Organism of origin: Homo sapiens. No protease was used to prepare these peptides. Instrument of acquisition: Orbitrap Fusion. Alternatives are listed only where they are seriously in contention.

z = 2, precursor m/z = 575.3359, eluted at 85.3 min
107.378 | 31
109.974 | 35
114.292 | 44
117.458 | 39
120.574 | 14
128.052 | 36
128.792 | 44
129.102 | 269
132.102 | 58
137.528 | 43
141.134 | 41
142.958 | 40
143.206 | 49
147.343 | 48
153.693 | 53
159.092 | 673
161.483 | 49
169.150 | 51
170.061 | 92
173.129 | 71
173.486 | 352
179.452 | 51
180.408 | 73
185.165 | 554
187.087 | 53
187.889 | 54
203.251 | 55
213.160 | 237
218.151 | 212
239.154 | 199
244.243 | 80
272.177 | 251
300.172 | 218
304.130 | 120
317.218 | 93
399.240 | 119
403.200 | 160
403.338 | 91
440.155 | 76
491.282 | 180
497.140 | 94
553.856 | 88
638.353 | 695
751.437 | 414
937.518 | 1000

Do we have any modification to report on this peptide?
None to report.

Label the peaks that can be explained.
y2 (218.151), y3 (317.218), y5 (491.282), y6 (638.353), y7 (751.437), y8 (937.518), b2 (213.160), b3 (399.240), a2 (185.165), internal-LW-CO (272.177), internal-LW (300.172), imm(W) (159.092)

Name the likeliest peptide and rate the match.
VLWLFSSVKA - 99%

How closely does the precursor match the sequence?
We calculate m/z 575.3370, so the error is -1.9 ppm.

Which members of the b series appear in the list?
b2 and b3.